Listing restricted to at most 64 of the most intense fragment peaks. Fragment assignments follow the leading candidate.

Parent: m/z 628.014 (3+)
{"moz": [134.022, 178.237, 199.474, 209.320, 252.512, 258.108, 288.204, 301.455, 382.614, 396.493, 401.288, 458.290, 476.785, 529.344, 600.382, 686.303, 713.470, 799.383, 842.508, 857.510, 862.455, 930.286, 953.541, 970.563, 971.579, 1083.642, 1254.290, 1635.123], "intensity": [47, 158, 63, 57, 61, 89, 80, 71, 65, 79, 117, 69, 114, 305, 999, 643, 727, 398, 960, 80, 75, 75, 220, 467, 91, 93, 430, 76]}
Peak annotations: 258.108 = int QE, 288.204 = y(2), 401.288 = y(3), 476.785 = y(8)-H2O(2+), 529.344 = y(4), 600.382 = y(5), 686.303 = b(6), 713.470 = y(6), 799.383 = b(7), 842.508 = y(7), 953.541 = y(8)-NH3, 970.563 = y(8), 1083.642 = y(9)
Assignment: IDQEEALLQELAQLRL [very high, 99%]
PTMs: none
Elemental formula: C82H140N22O28
Calculated mass: 1881.0207 Da
Intensity explained: 78%
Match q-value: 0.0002
Organism: Trichoplusia ni
Observed mass: 1881.020 Da
Residues the ladder does not order: I1-A6, R15-L16

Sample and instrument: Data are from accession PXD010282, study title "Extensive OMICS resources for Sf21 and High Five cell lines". The study's record names Spodoptera frugiperda and Trichoplusia ni. Sample conditions: strain: High Five; material: cells; extract: tryptic peptides, high pH reversed-phase prefractionated; method: MaxQuant Andromeda peak list, HCD FTMS. The protein sample was treated with trypsin for digestion. Fragment m/z values are singly charged equivalents where a charge could be assigned, and as recorded otherwise.